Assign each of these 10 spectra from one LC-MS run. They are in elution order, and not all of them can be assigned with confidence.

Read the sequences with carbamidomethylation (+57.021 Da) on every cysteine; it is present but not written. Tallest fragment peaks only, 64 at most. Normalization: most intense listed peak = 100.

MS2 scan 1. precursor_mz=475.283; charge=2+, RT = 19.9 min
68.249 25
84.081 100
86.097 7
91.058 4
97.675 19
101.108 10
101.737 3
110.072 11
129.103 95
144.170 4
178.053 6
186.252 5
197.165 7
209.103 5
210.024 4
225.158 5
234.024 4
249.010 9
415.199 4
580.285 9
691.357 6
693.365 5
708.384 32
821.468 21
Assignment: none found
Neutral mass: 948.551 Da

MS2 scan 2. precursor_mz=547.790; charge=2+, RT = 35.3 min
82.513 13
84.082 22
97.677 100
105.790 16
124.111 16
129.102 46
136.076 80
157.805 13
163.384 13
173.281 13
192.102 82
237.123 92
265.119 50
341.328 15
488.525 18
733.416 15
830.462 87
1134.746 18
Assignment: YTPAVVSTEK (confidence 60%); else anything else (confidence 40%)
Neutral mass: 1093.565 Da
Matched peaks: 733.416 y7+, 830.462 y8+ +P, 265.119 b2+ +YT, 129.102 y1-H2O+, 237.123 a2+, 84.082 imm. K-NH3, 136.076 imm. Y

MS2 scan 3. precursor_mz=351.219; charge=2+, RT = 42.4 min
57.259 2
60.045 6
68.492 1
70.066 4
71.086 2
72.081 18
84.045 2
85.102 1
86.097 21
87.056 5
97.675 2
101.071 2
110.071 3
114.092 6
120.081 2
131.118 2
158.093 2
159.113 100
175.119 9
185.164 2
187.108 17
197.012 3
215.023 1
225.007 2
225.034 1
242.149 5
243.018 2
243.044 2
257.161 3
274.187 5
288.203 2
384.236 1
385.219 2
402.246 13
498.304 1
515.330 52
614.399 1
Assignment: SVLGGLR (confidence 85%); else anything else (confidence 15%)
Backbone bonds with an ion: 5 of 6; Neutral mass: 700.423 Da
Matched peaks: 175.119 y1+ +R, 288.203 y2+ +L, 402.246 y4+ +GG, 515.330 y5+ +L, 614.399 y6+ +V, 187.108 b2+ +SV, 158.093 y1-NH3+, 384.236 y4-H2O+, 385.219 y4-NH3+, 498.304 y5-NH3+, 60.045 a1+, 159.113 a2+, 72.081 imm. V, 86.097 imm. L/I

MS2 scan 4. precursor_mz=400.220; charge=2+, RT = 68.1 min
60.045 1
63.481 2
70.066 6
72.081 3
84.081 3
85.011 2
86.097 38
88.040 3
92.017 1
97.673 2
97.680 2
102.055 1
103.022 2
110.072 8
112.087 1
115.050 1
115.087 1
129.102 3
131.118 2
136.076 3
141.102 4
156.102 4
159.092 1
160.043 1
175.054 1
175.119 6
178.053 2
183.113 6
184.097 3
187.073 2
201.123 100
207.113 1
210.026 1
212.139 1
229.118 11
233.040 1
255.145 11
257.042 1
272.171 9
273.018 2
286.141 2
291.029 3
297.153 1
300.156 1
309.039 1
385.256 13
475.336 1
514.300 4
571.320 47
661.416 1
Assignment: DLGELPR (confidence 75%); else anything else (confidence 25%)
Neutral mass: 798.425 Da
Matched peaks: 175.119 y1+ +R, 272.171 y2+ +P, 385.256 y3+ +L, 514.300 y4+ +E, 571.320 y5+ +G, 229.118 b2+ +DL, 286.141 b3+ +G, 255.145 y2-NH3+, 88.040 a1+, 201.123 a2+, 187.073 internal GE, 300.156 internal LGE, 70.066 imm. P, 86.097 imm. L/I, 102.055 imm. E, 112.087 imm. R-NH3

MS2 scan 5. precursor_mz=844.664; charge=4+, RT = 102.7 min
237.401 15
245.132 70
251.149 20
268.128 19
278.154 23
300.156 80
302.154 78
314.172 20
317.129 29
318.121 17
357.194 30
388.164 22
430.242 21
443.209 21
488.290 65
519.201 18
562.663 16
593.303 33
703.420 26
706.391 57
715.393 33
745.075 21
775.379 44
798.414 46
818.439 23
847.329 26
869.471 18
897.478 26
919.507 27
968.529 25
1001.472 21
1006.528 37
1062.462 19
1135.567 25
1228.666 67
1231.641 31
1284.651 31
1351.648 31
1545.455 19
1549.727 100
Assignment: not identified
Neutral mass: 3374.627 Da

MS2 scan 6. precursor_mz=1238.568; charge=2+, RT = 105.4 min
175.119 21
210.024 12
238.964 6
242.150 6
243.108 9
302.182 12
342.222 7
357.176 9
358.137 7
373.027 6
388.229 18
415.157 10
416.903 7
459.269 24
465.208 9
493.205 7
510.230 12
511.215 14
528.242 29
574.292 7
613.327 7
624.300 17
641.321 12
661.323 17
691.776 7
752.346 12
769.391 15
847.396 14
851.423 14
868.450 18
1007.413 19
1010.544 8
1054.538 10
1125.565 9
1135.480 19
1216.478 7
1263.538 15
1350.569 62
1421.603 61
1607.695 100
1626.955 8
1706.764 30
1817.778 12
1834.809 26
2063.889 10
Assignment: unknown
Neutral mass: 2475.121 Da
Seems to contain ions of: LGNQDIQVWASQQCGESDANVR, 2+, precursor 1238.07. Ions: 175.119 y1+, 388.229 y3+, 459.269 y4+, 528.242 b5+, 574.292 y5+, 641.321 b6+, 661.323 y6+, 847.396 y8+, 868.450 b8+, 1054.538 b9+, 1125.565 b10+, 1135.480 y10+, 1263.538 y11+, 1350.569 y12+, 1421.603 y13+, 1607.695 y14+, 1706.764 y15+, 1834.809 y16+

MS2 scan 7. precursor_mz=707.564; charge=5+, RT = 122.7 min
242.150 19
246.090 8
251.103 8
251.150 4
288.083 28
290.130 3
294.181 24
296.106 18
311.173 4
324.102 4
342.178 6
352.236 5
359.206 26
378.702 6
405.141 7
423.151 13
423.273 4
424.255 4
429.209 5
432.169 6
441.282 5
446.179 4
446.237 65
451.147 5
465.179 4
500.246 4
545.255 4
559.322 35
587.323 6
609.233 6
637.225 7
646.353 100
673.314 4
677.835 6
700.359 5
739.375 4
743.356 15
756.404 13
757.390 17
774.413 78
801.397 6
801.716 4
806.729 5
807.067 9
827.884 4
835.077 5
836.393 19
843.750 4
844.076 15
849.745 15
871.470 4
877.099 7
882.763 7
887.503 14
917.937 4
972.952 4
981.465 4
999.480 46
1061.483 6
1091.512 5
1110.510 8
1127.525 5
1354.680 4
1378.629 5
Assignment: not identified
Neutral mass: 3532.784 Da

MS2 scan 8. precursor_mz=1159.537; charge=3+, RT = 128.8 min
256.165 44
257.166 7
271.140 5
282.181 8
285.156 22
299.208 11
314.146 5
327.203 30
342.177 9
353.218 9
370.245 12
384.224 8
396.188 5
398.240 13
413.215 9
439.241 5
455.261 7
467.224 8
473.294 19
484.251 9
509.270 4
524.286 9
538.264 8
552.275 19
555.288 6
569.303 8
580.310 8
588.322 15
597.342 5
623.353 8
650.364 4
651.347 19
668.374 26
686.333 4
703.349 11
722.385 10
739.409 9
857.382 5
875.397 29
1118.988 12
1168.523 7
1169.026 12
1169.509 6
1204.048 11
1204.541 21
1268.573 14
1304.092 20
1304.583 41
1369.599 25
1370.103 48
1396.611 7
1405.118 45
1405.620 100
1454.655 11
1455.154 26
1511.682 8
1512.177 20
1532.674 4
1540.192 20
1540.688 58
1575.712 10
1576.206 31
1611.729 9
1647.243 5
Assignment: no reliable match
Neutral mass: 3475.589 Da

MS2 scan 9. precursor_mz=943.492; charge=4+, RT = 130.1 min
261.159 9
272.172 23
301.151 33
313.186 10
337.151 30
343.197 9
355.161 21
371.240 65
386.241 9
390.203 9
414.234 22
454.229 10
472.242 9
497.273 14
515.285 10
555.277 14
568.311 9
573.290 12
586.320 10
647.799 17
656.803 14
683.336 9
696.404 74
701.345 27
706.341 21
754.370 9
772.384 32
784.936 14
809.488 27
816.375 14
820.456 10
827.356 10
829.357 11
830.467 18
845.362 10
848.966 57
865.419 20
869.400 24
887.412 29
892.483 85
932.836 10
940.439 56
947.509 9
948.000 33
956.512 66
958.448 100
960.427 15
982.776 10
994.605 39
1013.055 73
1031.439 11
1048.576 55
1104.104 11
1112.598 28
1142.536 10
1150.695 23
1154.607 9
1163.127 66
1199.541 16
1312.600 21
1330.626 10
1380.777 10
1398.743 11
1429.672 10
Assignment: no reliable match
Neutral mass: 3769.939 Da

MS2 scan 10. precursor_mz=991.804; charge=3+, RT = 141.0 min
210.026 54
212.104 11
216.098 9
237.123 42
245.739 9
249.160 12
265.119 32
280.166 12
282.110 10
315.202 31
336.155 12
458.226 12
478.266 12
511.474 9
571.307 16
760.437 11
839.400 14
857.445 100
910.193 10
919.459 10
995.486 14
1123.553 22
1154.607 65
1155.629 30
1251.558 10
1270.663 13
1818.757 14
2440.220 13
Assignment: not identified
Neutral mass: 2972.390 Da

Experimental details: Species in the dataset: Leishmania tarentolae and Trypanosoma cruzi cruzi. Digested with trypsin. Run on Q Exactive, fragmented with HCD.